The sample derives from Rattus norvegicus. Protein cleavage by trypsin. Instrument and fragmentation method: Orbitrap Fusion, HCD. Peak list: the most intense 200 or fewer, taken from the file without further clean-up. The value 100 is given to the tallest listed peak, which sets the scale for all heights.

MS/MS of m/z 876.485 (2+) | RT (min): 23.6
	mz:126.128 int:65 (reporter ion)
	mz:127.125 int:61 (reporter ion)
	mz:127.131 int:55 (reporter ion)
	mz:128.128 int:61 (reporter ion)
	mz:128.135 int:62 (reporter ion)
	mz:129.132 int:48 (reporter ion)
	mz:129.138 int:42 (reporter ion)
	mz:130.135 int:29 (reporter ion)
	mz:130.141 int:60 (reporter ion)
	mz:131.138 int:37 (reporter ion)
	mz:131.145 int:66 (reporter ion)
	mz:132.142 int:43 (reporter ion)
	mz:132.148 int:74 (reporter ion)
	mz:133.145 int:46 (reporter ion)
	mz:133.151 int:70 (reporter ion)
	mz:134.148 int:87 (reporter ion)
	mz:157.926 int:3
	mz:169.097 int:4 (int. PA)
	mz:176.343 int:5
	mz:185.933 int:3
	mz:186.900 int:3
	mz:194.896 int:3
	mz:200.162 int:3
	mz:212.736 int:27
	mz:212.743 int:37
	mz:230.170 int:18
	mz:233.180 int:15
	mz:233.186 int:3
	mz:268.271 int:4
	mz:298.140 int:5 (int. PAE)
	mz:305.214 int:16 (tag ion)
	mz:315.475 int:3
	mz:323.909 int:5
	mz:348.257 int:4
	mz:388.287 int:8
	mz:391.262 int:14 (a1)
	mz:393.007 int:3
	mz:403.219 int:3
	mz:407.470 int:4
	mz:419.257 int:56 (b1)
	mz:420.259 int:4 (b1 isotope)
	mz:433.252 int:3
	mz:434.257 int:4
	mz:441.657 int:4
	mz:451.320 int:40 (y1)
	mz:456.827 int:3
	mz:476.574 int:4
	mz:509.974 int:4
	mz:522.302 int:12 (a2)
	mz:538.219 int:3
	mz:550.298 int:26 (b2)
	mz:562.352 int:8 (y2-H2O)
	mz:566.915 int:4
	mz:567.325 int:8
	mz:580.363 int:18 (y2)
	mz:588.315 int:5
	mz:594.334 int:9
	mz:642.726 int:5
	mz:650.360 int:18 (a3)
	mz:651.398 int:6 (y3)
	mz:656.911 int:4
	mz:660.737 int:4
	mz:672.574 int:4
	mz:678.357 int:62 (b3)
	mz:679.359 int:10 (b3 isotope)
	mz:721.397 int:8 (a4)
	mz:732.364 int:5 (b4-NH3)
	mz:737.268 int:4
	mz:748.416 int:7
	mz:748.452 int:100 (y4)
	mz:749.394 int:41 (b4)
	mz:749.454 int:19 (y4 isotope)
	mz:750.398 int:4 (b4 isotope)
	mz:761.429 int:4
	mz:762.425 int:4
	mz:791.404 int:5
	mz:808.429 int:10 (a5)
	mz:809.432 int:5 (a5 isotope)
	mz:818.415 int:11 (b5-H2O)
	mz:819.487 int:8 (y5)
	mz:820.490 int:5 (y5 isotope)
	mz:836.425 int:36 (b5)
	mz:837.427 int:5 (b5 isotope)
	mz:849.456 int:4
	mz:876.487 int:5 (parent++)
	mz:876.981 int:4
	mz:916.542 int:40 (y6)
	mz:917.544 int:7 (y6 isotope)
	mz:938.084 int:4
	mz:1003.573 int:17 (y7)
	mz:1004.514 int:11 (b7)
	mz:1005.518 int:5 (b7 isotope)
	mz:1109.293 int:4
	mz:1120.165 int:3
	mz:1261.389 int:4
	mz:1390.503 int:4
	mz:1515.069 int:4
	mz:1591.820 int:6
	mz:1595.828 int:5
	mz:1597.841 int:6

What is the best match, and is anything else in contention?
(+304.21)-NMQASPAPAEK(+304.21) 99%

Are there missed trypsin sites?
No missed cleavages.

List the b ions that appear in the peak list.
b1, b2, b3, b4, b5 and b7.

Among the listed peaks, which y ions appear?
y1, y2, y3, y4, y5, y6 and y7.

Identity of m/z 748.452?
m/z 748.452 is labelled y4, which refers to the last 4 residues (PAEK), charge 1+.